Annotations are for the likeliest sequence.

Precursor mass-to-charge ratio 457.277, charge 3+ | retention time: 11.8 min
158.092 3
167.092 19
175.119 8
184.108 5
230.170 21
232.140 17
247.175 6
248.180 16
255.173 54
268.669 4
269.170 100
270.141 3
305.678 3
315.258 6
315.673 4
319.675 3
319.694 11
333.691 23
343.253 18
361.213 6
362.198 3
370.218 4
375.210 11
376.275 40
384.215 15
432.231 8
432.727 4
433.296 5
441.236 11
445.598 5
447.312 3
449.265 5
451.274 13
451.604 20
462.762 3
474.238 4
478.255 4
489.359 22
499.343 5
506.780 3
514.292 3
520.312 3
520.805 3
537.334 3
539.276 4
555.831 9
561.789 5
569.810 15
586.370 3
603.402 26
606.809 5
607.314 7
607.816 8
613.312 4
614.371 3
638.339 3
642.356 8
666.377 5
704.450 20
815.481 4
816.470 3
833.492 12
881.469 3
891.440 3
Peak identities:
| m/z | ion |
|---|---|
| 376.275 | y1 +K[TMT6plex] |
| 489.359 | y2 +L |
| 603.402 | y3 +N |
| 704.450 | y4 +T |
| 833.492 | y5 +E |
| 514.292 | y6^2 +H[Carbamidomethyl] |
| 343.253 | b1 +[TMT6plex]-I |
| 537.334 | b2 +H[Carbamidomethyl] |
| 269.170 | b2^2 |
| 666.377 | b3 +E |
| 333.691 | b3^2 |
| 384.215 | b4^2 +T |
| 881.469 | b5 +N |
| 441.236 | b5^2 |
| 586.370 | y3-NH3 |
| 815.481 | y5-H2O |
| 816.470 | y5-NH3 |
| 375.210 | b4-H2O^2 |
| 432.231 | b5-H2O^2 |
| 432.727 | b5-NH3^2 |
| 315.258 | a1 |
| 451.274 | parent-H2O^3 |
| 451.604 | parent-NH3^3 |
| 230.170 | cleaved tag |
Best hit: [TMT6plex]-IH[Carbamidomethyl]ETNLK[TMT6plex], 90%
Molecular formula: C55[13C]8H106N14[15N]2O17

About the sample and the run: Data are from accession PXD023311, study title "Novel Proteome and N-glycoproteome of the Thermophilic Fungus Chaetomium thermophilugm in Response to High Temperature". Sample organism: Thermochaetoides thermophila. Experimental condition: strain: CGMCC 3.17990; material: mycelium; medium: CCM medium; time: 3 days growth; temperature: 30, 50 and 55 °C mixed in one TMT set; fraction: 5. Peptides were produced with trypsin as the protease. Spectra were recorded on Q Exactive Plus using HCD fragmentation.